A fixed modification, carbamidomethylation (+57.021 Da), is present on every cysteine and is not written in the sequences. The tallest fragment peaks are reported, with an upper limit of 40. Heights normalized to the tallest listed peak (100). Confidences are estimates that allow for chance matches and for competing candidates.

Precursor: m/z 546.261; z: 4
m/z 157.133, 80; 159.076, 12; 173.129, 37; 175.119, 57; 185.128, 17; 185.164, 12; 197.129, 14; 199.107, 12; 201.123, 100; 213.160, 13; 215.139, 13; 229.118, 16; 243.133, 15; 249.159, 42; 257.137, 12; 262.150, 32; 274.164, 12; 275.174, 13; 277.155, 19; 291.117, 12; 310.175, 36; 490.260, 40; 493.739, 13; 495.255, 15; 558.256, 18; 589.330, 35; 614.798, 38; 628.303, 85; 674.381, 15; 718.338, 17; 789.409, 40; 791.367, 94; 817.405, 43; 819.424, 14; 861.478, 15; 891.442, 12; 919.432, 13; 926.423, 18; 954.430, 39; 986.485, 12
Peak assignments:
310.175  y_2+ +YK
495.255  y_4+ +NA
493.739  y_8++
558.256  y_9++ +E
614.798  y_10++ +L
185.128  b_2+ +AI
628.303  b_6+
791.367  b_7+ +Y
954.430  b_8+ +Y
157.133  a_2+
Sequence: AIDRGDYYLEGYRDNAYK (0.90)
Modifications: none
Elemental formula: C97H140N26O32
Cleavages seen: 8 of 17
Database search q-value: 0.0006
Species: Mus musculus
Observed mass: 2181.015 Da
Order not fixed by the main ion series: A1-I2, D3-D6, G11-D14, N15-A16, Y17-K18

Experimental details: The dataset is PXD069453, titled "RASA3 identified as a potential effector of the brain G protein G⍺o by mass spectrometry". Sample species: Mus musculus. The sample: material: whole brain lysate immunoprecipitate; treatment: control IgG IP; extract: gel plug in-gel tryptic digest. Proteolysis was carried out with trypsin. Measured on Q Exactive Plus (HCD).